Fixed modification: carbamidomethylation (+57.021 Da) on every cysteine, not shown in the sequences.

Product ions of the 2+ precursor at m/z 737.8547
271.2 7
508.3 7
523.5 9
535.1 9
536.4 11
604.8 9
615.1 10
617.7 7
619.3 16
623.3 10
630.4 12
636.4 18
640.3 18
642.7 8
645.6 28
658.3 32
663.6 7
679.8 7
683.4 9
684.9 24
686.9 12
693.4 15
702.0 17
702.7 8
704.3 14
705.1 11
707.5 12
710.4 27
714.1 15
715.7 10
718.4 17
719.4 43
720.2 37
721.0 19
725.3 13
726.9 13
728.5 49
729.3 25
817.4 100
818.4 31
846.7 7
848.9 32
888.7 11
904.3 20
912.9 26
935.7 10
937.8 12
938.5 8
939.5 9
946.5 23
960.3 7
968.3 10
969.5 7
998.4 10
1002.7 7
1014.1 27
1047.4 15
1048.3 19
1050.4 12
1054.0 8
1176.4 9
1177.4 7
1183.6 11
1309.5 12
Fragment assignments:
mz,ion
817.4,y8
946.5,y9 +E
1047.4,y10 +T
645.6,y12^2 +LE
658.3,b6
998.4,b10
640.3,b6-H2O
271.2,a3
630.4,a6
728.5,parent-H2O^2
818.4,y8 M+1
Putative peptide: NALETEPGSVSDQK (0.99)
Calculated mass: 1473.6947 Da; Precursor error: +0.1 ppm; Share of listed intensity explained: 30%; Bond coverage: 5 of 13; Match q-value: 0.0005; Protein's organism: Ceratopteris richardii; Residues the ladder does not order: N1-A2, L3-E4, P7-V10, S11-K14

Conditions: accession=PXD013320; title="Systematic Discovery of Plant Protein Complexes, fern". The biological source of the sample is Ceratopteris richardii. Native protein complexes of fern (Ceratopteris richardii) frond extract were separated by size exclusion chromatography to profile co-fractionating proteins. Runs are consecutive fractions of a single separation, with no treatment comparison. Sample conditions: run type: fraction series; material: frond extract; extract: native extract, size exclusion chromatography. The digest was prepared with trypsin. The peptides were measured on Orbitrap Fusion. Fragments were measured at unit resolution, so match them within 0.5 m/z.